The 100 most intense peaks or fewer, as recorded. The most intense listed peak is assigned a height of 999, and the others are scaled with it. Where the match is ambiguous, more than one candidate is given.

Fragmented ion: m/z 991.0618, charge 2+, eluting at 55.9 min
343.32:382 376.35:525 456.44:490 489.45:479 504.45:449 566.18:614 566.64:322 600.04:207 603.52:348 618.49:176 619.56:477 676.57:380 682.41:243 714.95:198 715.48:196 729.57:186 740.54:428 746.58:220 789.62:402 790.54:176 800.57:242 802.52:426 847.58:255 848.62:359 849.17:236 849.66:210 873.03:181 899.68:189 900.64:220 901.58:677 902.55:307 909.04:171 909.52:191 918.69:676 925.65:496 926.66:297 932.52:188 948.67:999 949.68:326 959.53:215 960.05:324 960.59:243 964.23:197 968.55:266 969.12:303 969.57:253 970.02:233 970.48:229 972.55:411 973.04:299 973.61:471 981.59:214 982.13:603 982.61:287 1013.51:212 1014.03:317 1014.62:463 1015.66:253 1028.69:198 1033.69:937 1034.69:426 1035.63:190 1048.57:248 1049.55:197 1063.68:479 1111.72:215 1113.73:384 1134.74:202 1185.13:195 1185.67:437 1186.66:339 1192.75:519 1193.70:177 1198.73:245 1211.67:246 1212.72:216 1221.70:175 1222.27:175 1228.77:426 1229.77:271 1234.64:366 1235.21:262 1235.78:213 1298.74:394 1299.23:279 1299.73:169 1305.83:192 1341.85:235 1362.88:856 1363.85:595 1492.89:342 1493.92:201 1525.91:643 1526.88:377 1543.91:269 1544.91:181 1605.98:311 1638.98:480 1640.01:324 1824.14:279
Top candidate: (tmt)-ILYGLEN(deam)TTQELK(tmt) (99%)
Intensity explained: 41% | Bond coverage: 12 of 12 | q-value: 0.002 | Residues the ladder does not order: none
Assignments:
948.67  y6
1033.69  b7
1362.88  y10
918.69  b6
1525.91  y11
982.13  prec-H2O²⁺
376.35  y1
1192.75  y8
456.44  b2
1638.98  y12
1063.68  y7
489.45  y2
619.56  b3
1034.69  b7 13C
789.62  b5
343.32  b1
676.57  b4
1526.88  y11 13C
1492.89  b11
949.68  y6 13C
1640.01  y12 13C
1605.98  b12
847.58  y5
746.58  y4
900.64  b6-H2O
1235.78  b9
1134.74  b8
1493.92  b11 13C
1305.83  y9
729.57  y4-NH3
1193.70  y8 13C
618.49  y3
790.54  b5 13C

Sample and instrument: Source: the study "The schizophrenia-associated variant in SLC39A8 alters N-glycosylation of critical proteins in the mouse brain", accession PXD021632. The sample derives from Mus musculus. Experimental condition: material: cerebral cortex; time: adult; extract: N-glycopeptides (HILIC and multi-lectin enrichment, PNGase F deglycosylated); fraction: 9. The protease here was trypsin. Instrument: Orbitrap Fusion Lumos; fragmentation: CID. Fragment m/z values are accurate only to about 0.5.